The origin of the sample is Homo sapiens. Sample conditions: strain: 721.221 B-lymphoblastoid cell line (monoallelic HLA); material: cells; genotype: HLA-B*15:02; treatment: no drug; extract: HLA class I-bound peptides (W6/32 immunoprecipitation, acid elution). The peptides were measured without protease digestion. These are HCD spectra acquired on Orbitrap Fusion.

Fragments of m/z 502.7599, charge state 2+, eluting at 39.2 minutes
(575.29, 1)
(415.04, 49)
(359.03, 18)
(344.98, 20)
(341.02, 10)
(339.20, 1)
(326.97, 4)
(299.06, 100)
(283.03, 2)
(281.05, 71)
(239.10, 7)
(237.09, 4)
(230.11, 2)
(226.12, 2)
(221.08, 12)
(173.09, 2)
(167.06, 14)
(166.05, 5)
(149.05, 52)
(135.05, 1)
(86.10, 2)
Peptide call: TQVTPQIAM[+15.9949] (prob. 90%)
Modified residues: oxidation on M9
Theoretical neutral mass: 1003.5008 Da
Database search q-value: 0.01
Source protein: Arginine/serine-rich coiled-coil protein 2 (RSRC2, Q7L4I2)
Taxon: Homo sapiens
Precursor neutral mass: 1003.505 Da
Order taken from the database: T1-Q2, V3-T4, P5-I7
Annotation: 86.10 -> imm L/I, 166.05 -> y1, 173.09 -> y2-CH4SO, 230.11 -> b2, 237.09 -> y2, 575.29 -> y5